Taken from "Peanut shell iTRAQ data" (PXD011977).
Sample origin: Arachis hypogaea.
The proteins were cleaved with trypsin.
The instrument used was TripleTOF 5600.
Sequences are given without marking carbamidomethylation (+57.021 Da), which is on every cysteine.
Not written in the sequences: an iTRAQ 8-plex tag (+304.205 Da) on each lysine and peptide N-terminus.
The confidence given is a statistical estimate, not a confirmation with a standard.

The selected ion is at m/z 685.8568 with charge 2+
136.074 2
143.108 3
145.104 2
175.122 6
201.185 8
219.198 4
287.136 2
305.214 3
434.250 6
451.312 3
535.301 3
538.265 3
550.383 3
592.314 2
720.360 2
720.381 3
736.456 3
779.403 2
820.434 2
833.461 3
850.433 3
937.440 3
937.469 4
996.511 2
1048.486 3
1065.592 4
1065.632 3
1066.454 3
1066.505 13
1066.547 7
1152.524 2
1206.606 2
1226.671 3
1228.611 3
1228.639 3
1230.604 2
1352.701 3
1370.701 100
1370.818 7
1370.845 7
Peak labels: y1 at 175.12; y4 at 538.27; y6 at 779.40; y7 at 850.43; y8 at 937.47; b1 at 434.25; b3 at 592.31; b4 at 720.38; b5 at 833.46; b6 at 996.51; y2-NH3 at 287.14; imm(Y) at 136.07
Leading candidate: ESAQIYAER
ID confidence: 99%
Calculated monoisotopic mass: 1369.7144 Da | Error: -11.2 ppm | Residues whose order the peaks leave open: A7-E8